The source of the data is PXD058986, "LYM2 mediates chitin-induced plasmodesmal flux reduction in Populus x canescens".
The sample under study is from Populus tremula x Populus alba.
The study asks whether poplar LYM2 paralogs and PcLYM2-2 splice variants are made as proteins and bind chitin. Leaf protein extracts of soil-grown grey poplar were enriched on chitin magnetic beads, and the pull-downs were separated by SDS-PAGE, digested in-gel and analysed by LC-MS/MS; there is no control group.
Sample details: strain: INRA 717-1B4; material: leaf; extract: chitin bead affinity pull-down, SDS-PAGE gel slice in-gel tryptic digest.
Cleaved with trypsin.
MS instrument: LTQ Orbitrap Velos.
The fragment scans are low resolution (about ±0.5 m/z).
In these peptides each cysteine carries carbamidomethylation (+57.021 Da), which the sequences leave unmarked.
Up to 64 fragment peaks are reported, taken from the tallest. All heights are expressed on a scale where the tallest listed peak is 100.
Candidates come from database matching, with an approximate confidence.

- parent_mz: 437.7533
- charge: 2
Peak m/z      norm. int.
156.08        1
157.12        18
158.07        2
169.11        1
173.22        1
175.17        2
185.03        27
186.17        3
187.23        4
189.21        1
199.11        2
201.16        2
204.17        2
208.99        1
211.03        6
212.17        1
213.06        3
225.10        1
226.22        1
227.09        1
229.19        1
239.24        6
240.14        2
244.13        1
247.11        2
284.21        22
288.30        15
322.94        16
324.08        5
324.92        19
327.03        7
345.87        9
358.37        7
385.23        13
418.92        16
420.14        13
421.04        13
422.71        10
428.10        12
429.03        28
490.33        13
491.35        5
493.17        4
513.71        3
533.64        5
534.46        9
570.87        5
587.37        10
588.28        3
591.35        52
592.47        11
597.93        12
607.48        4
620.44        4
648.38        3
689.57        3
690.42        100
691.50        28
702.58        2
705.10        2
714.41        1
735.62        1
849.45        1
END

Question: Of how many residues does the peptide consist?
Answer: The peptide has 8 residues.

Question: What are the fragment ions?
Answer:
175.17	y1 +R
288.30	y2 +L
490.33	y4 +SD
591.35	y5 +T
690.42	y6 +V
345.87	y6²⁺
185.03	b2 +AI
284.21	b3 +V
587.37	b6 +TSD
157.12	a2 or y1-H2O
385.23	b4 or y3-H2O
429.03	precursor-H2O²⁺
491.35	y4+i
588.28	b6+i
592.47	y5+i
691.50	y6+i

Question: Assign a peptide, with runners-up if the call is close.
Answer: AIVTSDLR [high, 95%]

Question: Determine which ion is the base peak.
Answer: m/z 690.42 is due to y6, that is, the last 6 residues (VTSDLR), charge 1+.

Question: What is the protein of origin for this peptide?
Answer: Protoporphyrinogen oxidase (POPTR_001G333500, A0A2K2C7K1, Populus trichocarpa), residues 415 to 422 (other genes whose proteins hold it: 2).

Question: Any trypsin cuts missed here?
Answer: None were missed.

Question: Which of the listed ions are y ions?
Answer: y1, y2, y4, y5 and y6.